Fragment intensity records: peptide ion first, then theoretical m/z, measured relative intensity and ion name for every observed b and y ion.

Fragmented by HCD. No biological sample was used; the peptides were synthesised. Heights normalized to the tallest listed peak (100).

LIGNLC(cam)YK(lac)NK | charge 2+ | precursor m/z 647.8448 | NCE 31
147.113 [30] = y1
227.175 [100] = b2
261.156 [53] = y2
284.197 [26] = b3
398.240 [20] = b4
461.272 [62] = y3
511.324 [6] = b5
534.761 [10] = y8²⁺
574.792 [5] = b9²⁺
624.335 [77] = y4
784.366 [2] = y5
834.418 [2] = b7
897.450 [2] = y6
1034.534 [1] = b8
1068.514 [36] = y8

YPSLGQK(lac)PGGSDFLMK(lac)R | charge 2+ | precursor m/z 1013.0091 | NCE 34
175.119 [13] = y1
261.123 [9] = b2
348.155 [8] = b3
375.235 [4] = y2
461.239 [4] = b4
506.276 [5] = y3
518.261 [2] = b5
619.360 [3] = y4
646.320 [6] = b6
766.428 [20] = y5
846.436 [5] = b7
881.455 [2] = y6
931.477 [3] = y16²⁺
968.487 [4] = y7
1025.508 [4] = y8
1082.530 [10] = y9
1179.583 [100] = y10
1379.699 [13] = y11
1507.757 [4] = y12
1564.779 [15] = y13
1764.895 [4] = y15

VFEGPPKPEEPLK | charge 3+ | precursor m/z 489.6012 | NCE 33
147.113 [64] = y1
247.144 [36] = b2
260.197 [14] = y2
356.697 [7] = y6²⁺
357.250 [62] = y3
376.187 [4] = b3
420.745 [3] = y7²⁺
433.208 [2] = b4
469.271 [10] = y8²⁺
486.292 [14] = y4
491.256 [4] = b9²⁺
517.798 [77] = y9²⁺
546.308 [80] = y10²⁺
610.830 [55] = y11²⁺
615.335 [6] = y5
684.364 [53] = y12²⁺
712.388 [100] = y6
840.483 [13] = y7
937.535 [85] = y8
1034.588 [8] = y9
1091.609 [13] = y10

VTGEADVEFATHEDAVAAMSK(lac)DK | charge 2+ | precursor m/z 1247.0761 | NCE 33
147.113 [18] = y1
201.123 [19] = b2
258.145 [20] = b3
262.140 [39] = y2
387.187 [35] = b4
462.256 [36] = y3
549.288 [100] = y4
573.251 [23] = b6
680.328 [45] = y5
751.365 [33] = y6
822.403 [52] = y7
992.508 [42] = y9
1019.468 [26] = b10
1236.578 [23] = y11
1373.637 [23] = y12
1474.684 [24] = y13